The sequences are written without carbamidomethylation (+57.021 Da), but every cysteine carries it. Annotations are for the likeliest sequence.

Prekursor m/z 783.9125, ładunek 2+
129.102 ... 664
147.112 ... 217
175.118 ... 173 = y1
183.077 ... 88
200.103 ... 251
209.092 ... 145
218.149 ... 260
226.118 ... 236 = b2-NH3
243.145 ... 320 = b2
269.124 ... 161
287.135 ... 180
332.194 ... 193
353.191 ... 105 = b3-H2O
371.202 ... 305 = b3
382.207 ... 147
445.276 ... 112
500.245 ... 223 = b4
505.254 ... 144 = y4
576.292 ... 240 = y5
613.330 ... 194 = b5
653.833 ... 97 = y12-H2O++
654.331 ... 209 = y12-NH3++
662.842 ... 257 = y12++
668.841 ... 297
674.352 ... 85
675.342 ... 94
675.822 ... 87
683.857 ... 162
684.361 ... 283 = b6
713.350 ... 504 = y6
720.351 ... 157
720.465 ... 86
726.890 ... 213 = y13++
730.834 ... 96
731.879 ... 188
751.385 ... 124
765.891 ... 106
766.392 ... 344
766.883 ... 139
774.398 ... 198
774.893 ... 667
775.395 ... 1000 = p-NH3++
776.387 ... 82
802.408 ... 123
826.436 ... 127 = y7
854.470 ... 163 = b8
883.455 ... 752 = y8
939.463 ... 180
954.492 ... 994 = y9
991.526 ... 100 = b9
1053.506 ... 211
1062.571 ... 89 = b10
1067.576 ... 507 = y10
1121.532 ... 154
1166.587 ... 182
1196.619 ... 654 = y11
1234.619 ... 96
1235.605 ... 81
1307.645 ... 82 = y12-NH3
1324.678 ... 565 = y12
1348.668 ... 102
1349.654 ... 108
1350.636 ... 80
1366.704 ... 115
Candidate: NKQEIAGIHAAMQR
Confidence: 0.99
Chemical formula: C65H111N23O20S
Precursor mass error: +0.5 ppm
Intensity explained: 56%
Bonds covered: 11 of 13
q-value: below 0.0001
Protein: Aminopeptidase P family protein (DWX27_16935, A0A415AEP2)
Measured neutral mass: 1565.810 Da
Order not fixed by the main ion series: A11-Q13

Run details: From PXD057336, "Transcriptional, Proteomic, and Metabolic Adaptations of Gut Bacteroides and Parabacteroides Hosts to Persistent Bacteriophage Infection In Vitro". The protein sample was treated with trypsin for digestion. The fragmentation method was HCD, and the measurements were made on Orbitrap Exploris 480.